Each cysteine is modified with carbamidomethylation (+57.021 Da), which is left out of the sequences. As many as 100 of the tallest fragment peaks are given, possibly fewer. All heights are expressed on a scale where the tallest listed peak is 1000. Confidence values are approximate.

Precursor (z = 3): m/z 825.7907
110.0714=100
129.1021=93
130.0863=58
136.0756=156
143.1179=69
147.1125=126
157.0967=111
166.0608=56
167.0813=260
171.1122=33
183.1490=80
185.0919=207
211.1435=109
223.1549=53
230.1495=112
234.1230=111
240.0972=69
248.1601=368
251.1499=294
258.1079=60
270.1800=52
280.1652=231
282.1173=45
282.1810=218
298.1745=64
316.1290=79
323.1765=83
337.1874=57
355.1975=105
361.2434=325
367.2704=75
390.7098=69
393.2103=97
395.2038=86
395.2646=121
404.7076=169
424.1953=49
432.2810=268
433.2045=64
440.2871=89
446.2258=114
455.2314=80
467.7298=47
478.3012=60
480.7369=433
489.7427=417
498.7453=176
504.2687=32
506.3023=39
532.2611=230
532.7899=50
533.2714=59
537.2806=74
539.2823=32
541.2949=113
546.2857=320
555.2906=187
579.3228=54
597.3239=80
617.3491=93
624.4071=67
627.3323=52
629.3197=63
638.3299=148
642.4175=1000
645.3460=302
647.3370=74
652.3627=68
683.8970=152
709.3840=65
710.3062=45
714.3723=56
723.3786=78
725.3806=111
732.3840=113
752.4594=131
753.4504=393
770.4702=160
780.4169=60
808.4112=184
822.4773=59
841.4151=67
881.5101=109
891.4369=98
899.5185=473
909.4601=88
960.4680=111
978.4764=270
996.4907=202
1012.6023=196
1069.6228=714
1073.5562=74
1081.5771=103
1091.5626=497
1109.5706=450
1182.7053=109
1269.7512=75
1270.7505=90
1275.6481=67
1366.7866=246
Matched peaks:
mz,ion
642.4175,y6
1069.6228,y10
1091.5626,b10-H2O
899.5185,y8
1109.5706,b10
489.7427,b9-H2O²⁺
753.4504,y7-NH3
248.1601,y2
361.2434,y3
546.2857,b10-H2O²⁺
645.3460,b6
251.1499,b2
978.4764,b9-H2O
432.2810,y4
167.0813,internal-PS-H2O
1366.7866,y13
280.1652,internal-SLP-H2O
532.2611,b5
282.1810,internal-PLA
185.0919,internal-PS
996.4907,b9
1012.6023,y9
555.2906,b10²⁺
808.4112,b7
498.7453,b9²⁺
404.7076,b7²⁺
770.4702,y7
136.0756,immonium Y
683.8970,y13²⁺
638.3299,b12-H2O²⁺
752.4594,y7-H2O
147.1125,y1
395.2646,internal-PLAL
446.2258,b8-H2O²⁺
732.3840,b14²⁺
230.1495,y2-H2O
157.0967,internal-PS-CO
881.5101,y8-H2O
1182.7053,y11
211.1435,internal-LP
355.1975,internal-PSLG
1081.5771,a10
110.0714,immonium H
617.3491,a6
129.1021,y1-H2O
909.4601,b8
395.2038,b4
323.1765,b6²⁺
455.2314,b8²⁺
183.1490,internal-LP-CO
597.3239,internal-PSLGLE
723.3786,b14-H2O²⁺
647.3370,b12²⁺
240.0972,internal-EQ-H2O
143.1179,internal-LG-CO
624.4071,y6-H2O
1275.6481,b12-H2O
298.1745,internal-SLP
258.1079,internal-EQ
780.4169,a7
130.0863,y1-NH3
223.1549,a2
627.3323,b6-H2O
282.1173,internal-HGS
171.1122,internal-LG
504.2687,a5
Call: LHGSHLYTSLPSLGLEQPLALTK
Match confidence: 99%
Alternatives: nothing close
Mods: none
Elemental formula: C113H183N29O33
Error: -1.2 ppm
From protein: Transcription cofactor vestigial-like protein 4 (VGLL4, Q14135)
Protein's organism: Homo sapiens

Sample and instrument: The sample material stems from Homo sapiens. Fragmentation mode: HCD.